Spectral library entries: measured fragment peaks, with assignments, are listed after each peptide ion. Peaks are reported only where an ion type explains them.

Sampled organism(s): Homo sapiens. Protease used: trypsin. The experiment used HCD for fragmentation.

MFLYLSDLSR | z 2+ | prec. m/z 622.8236
	104.05  23 <imm(M)>
	120.08  53 <imm(F)>
	136.08  26 <imm(Y)>
	173.13  7 <int(LS-CO)>
	175.12  8 <y1>
	201.12  8 <int(LS)>
	233.16  10 <int(FL-CO)>
	249.16  17 <int(LY-CO)>
	251.12  100 <a2>
	261.16  8 <int(FL)>
	277.15  10 <int(LY)>
	279.12  73 <b2>
	375.23  15 <y3>
	392.20  23 <b3>
	490.26  9 <y4>
	555.26  3 <b4>
	577.29  39 <y5>
	690.38  44 <y6>
	853.44  75 <y7>
	966.52  60 <y8>
	1113.59  12 <y9>
Estimated confidence: 99%

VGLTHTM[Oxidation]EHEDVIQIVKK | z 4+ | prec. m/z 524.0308
	101.07  14 <imm(Q)>
	102.06  5 <imm(E)>
	110.07  28 <imm(H)>
	129.10  100 <a2>
	130.09  16 <y1-NH3>
	147.11  24 <y1>
	157.10  6 <b2>
	257.20  7 <y2-H2O>
	275.21  21 <y2>
	341.22  4 <int(VIQ)>
	374.28  12 <y3>
	409.22  9 <int(GLTH)>
	487.36  12 <y4>
	598.39  10 <y5-NH3>
	615.42  8 <y5>
	624.77  10 <b11-H2O++>
	633.77  50 <b11++>
	683.31  10 <b12++>
	728.50  6 <y6>
	942.61  5 <y8>
	1071.65  3 <y9>
Estimated confidence: 99%

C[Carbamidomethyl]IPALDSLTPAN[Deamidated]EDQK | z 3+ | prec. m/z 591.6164
	101.07  12 <imm(Q)>
	102.06  15 <imm(E)>
	129.10  25 <y1-H2O>
	130.09  11 <y1-NH3>
	133.04  13 <a1>
	147.11  22 <y1>
	246.13  100 <a2>
	257.16  11 <y2-H2O>
	258.14  24 <y2-NH3>
	274.12  25 <b2>
	275.17  21 <y2>
	282.18  11 <int(IPA)>
	284.12  6 <int(PAN[Deamidated])>
	360.10  5 <int(N[Deamidated]ED)>
	385.17  5 <int(TPAN[Deamidated])>
	390.20  8 <y3>
	397.21  49 <int(PALD)>
	401.68  42 <y7++>
	413.16  5 <int(PAN[Deamidated]E)>
	442.21  7 <b4>
	452.20  8 <y8++>
	484.24  14 <int(PALDS)>
	519.24  16 <y4>
	528.19  16 <int(PAN[Deamidated]ED)>
	555.30  6 <b5>
	634.27  30 <y5>
	657.31  4 <y12-H2O++>
	670.32  5 <b6>
	705.30  20 <y6>
	739.34  15 <b7-H2O>
	741.36  10 <y14-H2O++>
	741.85  5 <y14-NH3++>
	757.35  13 <b7>
	784.34  7 <y7-H2O>
	802.36  69 <y7>
	903.40  11 <y8>
Estimated confidence: 99%

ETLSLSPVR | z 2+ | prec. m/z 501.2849
	167.08  1 <int(SP-H2O)>
	169.13  1 <int(PV-CO)>
	173.13  11 <int(LS-CO)>
	175.12  12 <y1>
	183.11  7 <int(LS-H2O)>
	185.09  12 <int(SP)>
	187.14  4 <int(TL-CO)>
	197.13  2 <int(PV)>
	201.12  10 <int(LS)>
	203.10  10 <a2>
	213.09  22 <b2-H2O>
	215.14  1 <int(TL)>
	231.10  10 <b2>
	280.17  8 <int(LSP-H2O)>
	284.16  3 <int(SPV)>
	288.16  1 <int(SLS)>
	298.18  3 <int(LSP)>
	326.17  9 <b3-H2O>
	344.18  1 <b3>
	354.21  9 <y3-NH3>
	371.24  32 <y3>
	385.21  5 <int(SLSP)>
	413.20  15 <b4-H2O>
	440.26  1 <y4-H2O>
	441.25  4 <y4-NH3>
	458.27  88 <y4>
	553.34  4 <y5-H2O>
	571.36  53 <y5>
	640.38  5 <y6-H2O>
	658.39  100 <y6>
	771.47  43 <y7>
	872.52  2 <y8>
Estimated confidence: 99%

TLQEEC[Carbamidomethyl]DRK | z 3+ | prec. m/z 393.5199
	101.07  21 <imm(Q)>
	102.05  10 <imm(E)>
	129.10  12 <y1-H2O>
	130.09  3 <y1-NH3>
	133.04  7 <imm(C(cam))>
	147.11  12 <y1>
	152.11  4 <y2++>
	187.14  100 <a2>
	197.13  3 <b2-H2O>
	215.14  10 <b2>
	289.64  7 <y4++>
	303.21  20 <y2>
	354.16  3 <y5++>
	400.23  3 <y3-H2O>
	418.24  7 <y3>
	418.68  3 <y6++>
	473.70  59 <y7-H2O++>
	474.20  81 <y7-NH3++>
	482.71  14 <y7++>
	539.25  9 <y8++>
	578.27  12 <y4>
	689.30  3 <y5-H2O>
	707.31  13 <y5>
	836.35  7 <y6>
Estimated confidence: 99%